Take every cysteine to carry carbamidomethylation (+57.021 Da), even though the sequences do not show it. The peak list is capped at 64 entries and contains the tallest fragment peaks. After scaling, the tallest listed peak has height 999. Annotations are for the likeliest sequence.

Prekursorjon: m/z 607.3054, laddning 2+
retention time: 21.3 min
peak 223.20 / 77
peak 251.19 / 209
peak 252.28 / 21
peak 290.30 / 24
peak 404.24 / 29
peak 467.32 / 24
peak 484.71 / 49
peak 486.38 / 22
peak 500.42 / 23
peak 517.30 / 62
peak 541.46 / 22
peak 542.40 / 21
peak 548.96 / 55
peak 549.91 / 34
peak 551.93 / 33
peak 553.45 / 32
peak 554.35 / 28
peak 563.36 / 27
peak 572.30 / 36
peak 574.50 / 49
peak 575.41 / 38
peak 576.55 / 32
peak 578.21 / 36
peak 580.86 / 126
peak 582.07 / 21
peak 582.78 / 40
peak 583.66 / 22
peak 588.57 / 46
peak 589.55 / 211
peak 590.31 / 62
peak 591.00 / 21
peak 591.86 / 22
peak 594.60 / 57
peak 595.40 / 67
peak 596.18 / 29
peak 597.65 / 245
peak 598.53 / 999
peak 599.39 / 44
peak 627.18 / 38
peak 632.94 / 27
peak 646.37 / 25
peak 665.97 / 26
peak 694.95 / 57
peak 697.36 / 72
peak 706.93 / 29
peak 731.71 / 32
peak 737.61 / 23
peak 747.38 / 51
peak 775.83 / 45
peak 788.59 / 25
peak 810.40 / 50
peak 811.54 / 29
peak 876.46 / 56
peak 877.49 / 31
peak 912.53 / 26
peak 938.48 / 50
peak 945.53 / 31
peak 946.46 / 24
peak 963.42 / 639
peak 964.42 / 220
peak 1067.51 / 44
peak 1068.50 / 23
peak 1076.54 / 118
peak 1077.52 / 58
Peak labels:
y3 404.24
y4 517.30
y5 646.37
y6 747.38
y7 876.46
y8 963.42
y9 1076.54
b2 251.19
b4 467.32
b6 697.36
b7 810.40
b8 938.48
b9 1067.51
y8-H2O 945.53
a2 223.20
precursor-H2O++ 598.53
b7 M+1 811.54
y7 M+1 877.49
y8 M+1 964.42
b9 M+1 1068.50
y9 M+1 1077.52
Hits:
* HLSETEIQEK, 0.99
PTMs: none; Molecular formula: C51H84N14O20; Precursor error: -2.0 ppm; Matched intensity: 60%; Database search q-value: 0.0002; Order taken from the database: none

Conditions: Species: Magallana gigas. The sample: material: gill mitochondria; extract: phosphoprotein-enriched mitochondrial proteins. Proteolytic enzyme: trypsin. The data were collected using CID fragmentation. Fragment m/z values are accurate only to about 0.5.